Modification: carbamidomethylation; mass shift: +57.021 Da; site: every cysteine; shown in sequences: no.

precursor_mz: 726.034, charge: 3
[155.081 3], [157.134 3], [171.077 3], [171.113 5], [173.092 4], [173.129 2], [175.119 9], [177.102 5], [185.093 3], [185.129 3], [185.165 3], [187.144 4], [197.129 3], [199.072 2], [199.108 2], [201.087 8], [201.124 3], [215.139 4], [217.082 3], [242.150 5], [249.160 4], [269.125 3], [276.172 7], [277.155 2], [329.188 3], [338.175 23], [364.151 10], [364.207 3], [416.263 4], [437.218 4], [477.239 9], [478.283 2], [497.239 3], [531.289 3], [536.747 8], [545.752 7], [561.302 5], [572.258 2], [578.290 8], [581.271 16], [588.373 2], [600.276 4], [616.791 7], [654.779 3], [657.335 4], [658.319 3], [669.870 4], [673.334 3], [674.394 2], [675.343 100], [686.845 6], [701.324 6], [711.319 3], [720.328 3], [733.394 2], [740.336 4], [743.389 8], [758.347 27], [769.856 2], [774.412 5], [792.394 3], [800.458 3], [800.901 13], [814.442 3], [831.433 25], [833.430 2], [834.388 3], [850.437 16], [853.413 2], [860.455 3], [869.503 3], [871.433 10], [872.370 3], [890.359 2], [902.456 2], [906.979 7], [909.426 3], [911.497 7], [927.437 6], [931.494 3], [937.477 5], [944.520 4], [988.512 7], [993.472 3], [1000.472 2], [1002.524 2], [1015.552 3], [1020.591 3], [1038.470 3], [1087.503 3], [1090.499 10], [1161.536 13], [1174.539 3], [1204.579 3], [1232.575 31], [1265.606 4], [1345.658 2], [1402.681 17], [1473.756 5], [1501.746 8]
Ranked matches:
1) CLN(-17.03)GLRETYAALGVPTGSASR, medium
Neutral mass: 2175.080 Da
Peak identities: internal AL-28 157.134 | internal GL 171.113 | y(1) 175.119 | internal AL 185.129 | internal VP 197.129 | internal PT 199.108 | internal ALG 242.150 | y(7)^2+ 338.175 | y(5) 477.239 | b(9)-18^2+ 536.747 | b(9)^2+ 545.752 | y(6) 578.290 | b(10)^2+ 581.271 | b(11)^2+ 616.791 | y(7)-18 657.335 | y(7)-17 658.319 | b(12)^2+ 673.334 | y(7) 675.343 | y(8) 774.412 | y(9) 831.433 | b(16)^2+ 850.437 | b(8)-18 909.426 | b(8) 927.437 | y(10) 944.520 | y(11) 1015.552 | b(9) 1090.499 | b(10) 1161.536 | a(11) 1204.579 | b(11) 1232.575 | b(12) 1345.658 | b(13) 1402.681 | a(14) 1473.756 | b(14) 1501.746

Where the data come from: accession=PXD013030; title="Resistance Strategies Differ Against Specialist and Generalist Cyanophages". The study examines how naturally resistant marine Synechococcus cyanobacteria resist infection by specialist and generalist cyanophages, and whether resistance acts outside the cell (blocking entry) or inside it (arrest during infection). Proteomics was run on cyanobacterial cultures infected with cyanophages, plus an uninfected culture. Conditions of this sample: organism: Synechococcus; treatment: cyanophage infection. Enzyme: trypsin. Instrument: Q Exactive, HCD.